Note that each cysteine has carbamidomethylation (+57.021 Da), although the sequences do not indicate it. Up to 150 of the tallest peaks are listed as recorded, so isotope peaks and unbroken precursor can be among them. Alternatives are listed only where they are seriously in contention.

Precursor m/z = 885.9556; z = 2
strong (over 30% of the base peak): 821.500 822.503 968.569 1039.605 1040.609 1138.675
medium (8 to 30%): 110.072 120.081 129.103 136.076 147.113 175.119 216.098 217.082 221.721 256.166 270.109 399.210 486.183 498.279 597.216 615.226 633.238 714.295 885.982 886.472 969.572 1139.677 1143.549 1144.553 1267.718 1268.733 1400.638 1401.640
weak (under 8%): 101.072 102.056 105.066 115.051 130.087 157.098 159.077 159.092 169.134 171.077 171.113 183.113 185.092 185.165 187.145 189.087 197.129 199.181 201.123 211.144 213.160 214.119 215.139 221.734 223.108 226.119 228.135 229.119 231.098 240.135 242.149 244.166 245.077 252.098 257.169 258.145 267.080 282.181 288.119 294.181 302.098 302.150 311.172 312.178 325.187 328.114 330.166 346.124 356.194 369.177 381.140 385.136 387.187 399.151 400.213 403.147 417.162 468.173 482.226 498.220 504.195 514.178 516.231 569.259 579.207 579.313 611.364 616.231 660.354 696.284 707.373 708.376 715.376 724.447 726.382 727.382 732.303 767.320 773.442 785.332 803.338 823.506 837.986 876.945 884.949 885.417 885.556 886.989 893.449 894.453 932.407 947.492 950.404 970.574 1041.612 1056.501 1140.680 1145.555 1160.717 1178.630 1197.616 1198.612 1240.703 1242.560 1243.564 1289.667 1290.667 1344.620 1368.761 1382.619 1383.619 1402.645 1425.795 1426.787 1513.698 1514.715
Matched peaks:
102.056 → imm E
110.072 → imm H
120.081 → imm F
159.077 → GT internal
171.113 → VA internal
175.119 → y(1)
185.165 → LV-28 internal
189.087 → a(2)
201.123 → EV-28 internal
211.144 → PL internal
213.160 → LV internal
217.082 → b(2)
229.119 → EV internal
231.098 → TE internal
245.077 → DE internal
270.109 → EGT-18 internal
288.119 → EGT internal
302.098 → DEG internal
312.178 → y(2)
328.114 → b(3)-18
330.166 → TEV internal
346.124 → b(3)
385.136 → b(4)-18
387.187 → GTEV internal
399.210 → y(3)
400.213 → y(3) 13C
403.147 → b(4)
417.162 → EGTE internal
486.183 → b(5)-18
498.279 → y(4)
504.195 → b(5)
611.364 → y(5)
615.226 → b(6)-18
616.231 → b(6)-18 13C
633.238 → b(6)
714.295 → b(7)-18
724.447 → y(6)
732.303 → b(7)
785.332 → b(8)-18
803.338 → b(8)
821.500 → y(7)
822.503 → y(7) 13C
823.506 → y(7) 13C2
876.945 → precursor-18^2+
932.407 → b(9)-18
950.404 → b(9)
968.569 → y(8)
969.572 → y(8) 13C
970.574 → y(8) 13C2
1039.605 → y(9)
1040.609 → y(9) 13C
1041.612 → y(9) 13C2
1138.675 → y(10)
1139.677 → y(10) 13C
1140.680 → y(10) 13C2
1267.718 → y(11)
1368.761 → y(12)
1425.795 → y(13)
1426.787 → y(13) 13C
First choice: TDEGTEVAFPLLVSHR
Confidence in the match: confident
Modified residues: none; Molecular formula: C78H123N21O26; Monoisotopic mass: 1769.8948 Da; Share of listed intensity explained: 62%; Neutral mass: 1769.897 Da

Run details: The sample was sourced from Homo sapiens. Experimental condition: material: bladder tissue; method: LC-MS/MS, Q Exactive HF. The protease used was trypsin. Dissociation method: HCD.